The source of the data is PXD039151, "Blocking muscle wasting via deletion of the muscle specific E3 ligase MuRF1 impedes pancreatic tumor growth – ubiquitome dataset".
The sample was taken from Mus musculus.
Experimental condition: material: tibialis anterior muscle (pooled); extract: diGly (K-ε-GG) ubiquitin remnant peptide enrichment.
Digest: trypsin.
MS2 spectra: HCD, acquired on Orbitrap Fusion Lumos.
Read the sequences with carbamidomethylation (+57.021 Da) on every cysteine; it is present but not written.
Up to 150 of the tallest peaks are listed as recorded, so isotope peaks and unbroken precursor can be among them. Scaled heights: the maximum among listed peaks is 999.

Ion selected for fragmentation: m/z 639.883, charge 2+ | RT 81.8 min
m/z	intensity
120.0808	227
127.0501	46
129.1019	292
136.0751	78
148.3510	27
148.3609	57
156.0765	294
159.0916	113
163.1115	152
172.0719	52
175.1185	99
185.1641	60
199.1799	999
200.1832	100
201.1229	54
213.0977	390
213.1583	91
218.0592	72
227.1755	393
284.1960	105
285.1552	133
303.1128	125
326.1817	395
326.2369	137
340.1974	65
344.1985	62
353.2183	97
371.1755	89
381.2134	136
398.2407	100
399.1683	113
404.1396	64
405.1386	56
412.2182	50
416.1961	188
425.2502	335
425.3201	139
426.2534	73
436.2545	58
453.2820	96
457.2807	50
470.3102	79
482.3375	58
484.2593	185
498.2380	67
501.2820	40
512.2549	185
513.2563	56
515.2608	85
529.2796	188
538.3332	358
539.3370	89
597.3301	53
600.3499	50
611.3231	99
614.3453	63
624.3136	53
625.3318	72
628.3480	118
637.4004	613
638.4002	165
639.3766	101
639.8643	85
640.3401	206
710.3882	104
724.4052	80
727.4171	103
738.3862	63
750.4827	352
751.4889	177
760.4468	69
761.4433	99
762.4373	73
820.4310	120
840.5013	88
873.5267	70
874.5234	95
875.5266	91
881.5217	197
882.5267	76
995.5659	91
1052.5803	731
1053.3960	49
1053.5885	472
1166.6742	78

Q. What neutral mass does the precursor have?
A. Taking the proton mass 1.00728 off the m/z and then multiplying by 2 gives 1277.751 Da.

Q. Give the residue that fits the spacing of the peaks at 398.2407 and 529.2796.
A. For a gap of 131.0389, the match is methionine (M), with residue mass 131.0405.

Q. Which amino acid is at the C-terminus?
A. Histidine (H).

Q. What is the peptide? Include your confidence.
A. LLGNMIVIVLGH
Chance of being right: 99%
Competing matches: n/a

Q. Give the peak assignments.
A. 156.0765: y1 | 213.0977: y2 | 326.1817: y3 | 425.2502: y4 | 538.3332: y5 | 637.4004: y6 | 750.4827: y7 | 881.5217: y8 | 995.5659: y9 | 1052.5803: y10 | 227.1755: b2 | 284.1960: b3 | 398.2407: b4 | 529.2796: b5 | 381.2134: b4-NH3 | 512.2549: b5-NH3 | 625.3318: b6-NH3 | 724.4052: b7-NH3 | 199.1799: a2 | 501.2820: a5 | 172.0719: GN internal | 185.1641: IV-CO internal | 213.1583: IV internal | 285.1552: LGN internal | 303.1128: GNM internal | 344.1985: MIV internal | 416.1961: LGNM internal | 457.2807: MIVI internal | 200.1832: a2 M+1 | 426.2534: y4 M+1 | 513.2563: b5-NH3 M+1 | 539.3370: y5 M+1 | 638.4002: y6 M+1 | 751.4889: y7 M+1 | 882.5267: y8 M+1 | 1053.5885: y10 M+1

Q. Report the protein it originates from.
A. Hemoglobin subunit beta-1 (Hbb-b1, P02088), residues 106 to 117 (shared; other genes: 4).

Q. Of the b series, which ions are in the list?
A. b2, b3, b4 and b5.

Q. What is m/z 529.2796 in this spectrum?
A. Ion: b5. m/z: 529.2796. Corresponds to the first 5 residues (LLGNM), charge 1+.